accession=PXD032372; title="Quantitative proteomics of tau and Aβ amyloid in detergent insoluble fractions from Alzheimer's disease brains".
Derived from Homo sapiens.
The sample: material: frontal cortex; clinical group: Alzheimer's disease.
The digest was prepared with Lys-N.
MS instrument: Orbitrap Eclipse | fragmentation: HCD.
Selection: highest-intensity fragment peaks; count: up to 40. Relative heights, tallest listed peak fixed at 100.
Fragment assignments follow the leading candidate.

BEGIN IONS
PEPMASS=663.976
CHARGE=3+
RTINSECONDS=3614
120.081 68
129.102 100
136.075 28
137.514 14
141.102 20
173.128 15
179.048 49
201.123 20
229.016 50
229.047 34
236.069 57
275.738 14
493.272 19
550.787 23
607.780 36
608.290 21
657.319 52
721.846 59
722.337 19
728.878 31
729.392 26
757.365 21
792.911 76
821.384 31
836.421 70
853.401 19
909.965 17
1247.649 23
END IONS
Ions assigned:
y1 179.05
y2 236.07
b11++ 607.78
b12++ 657.32
b13++ 721.85
b14++ 757.37
b15++ 821.38
Putative IDs:
* KEGAREEDLDAVEAQIGC[Carbamidomethyl]: highly likely
PTMs: carbamidomethylation on C18
Formula: C80H132N24O33S
Share of listed intensity explained: 30%
Backbone bonds with an ion: 7 of 17
From protein: F-box only protein 3 (FBXO3, Q9UK99)
Residues: 119-136
Taxon: Homo sapiens
Residues the ladder does not order: K1-A11